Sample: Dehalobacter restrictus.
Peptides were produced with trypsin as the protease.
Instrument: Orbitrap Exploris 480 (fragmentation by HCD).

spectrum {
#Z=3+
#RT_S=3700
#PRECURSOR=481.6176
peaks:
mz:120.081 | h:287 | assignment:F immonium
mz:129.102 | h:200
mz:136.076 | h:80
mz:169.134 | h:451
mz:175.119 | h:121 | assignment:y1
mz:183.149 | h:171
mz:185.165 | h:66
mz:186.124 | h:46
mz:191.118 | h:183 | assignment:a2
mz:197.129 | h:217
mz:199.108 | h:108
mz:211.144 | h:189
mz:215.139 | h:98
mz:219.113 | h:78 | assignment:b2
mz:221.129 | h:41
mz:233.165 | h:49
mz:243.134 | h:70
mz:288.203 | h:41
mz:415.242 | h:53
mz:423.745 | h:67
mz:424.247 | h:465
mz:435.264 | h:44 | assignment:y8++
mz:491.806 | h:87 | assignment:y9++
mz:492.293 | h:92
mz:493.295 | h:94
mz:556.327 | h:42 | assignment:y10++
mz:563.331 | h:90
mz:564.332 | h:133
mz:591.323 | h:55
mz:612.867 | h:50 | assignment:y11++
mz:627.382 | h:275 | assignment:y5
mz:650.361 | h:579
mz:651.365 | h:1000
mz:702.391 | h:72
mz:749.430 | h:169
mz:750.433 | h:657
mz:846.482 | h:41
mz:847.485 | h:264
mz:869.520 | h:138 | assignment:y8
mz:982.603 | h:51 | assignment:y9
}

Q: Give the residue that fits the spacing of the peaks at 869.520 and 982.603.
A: The distance between the peaks is 113.083, which fits the residue mass of leucine or isoleucine (L/I), 113.084.

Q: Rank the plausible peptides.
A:
#1 AFLEIGGKPLLER | firm
Likely co-fragmented peptide: LPVSAFLGR, 2+, precursor 480.29. Ions: 211.144 (b2); 492.293 (y4); 563.331 (y5); 650.361 (y6); 749.430 (y7); 846.482 (y8)